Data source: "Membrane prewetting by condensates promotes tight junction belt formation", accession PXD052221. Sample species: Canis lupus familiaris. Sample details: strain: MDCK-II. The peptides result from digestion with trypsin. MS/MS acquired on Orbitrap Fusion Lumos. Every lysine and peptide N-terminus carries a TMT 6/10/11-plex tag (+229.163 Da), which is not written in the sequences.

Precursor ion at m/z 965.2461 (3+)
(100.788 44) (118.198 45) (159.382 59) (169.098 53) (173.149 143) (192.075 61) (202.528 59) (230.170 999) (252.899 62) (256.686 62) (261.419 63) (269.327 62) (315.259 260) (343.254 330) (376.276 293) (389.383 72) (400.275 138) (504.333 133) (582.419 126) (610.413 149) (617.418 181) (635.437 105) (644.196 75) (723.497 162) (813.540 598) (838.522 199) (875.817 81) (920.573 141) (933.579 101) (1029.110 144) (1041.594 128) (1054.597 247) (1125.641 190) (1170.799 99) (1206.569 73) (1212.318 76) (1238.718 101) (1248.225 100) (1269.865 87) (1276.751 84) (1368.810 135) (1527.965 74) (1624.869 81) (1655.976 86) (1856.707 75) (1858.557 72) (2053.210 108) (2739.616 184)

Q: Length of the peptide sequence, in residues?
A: The peptide is 20 residues long.

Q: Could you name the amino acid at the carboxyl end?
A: Lysine, i.e. K.

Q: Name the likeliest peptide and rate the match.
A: IGPILDTDALQEEVKPVLQK (confident)

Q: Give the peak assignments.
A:
230.170	whole tag
315.259	a1
343.254	b1
376.276	y1
400.275	b2
504.333	y2
582.419	a4
610.413	b4
617.418	y3
635.437	y7^2+
723.497	b5
813.540	y5
838.522	b6
920.573	y12^2+
1054.597	b8
1125.641	b9
1170.799	y6
1238.718	b10
1269.865	y7
1527.965	y9
1624.869	b13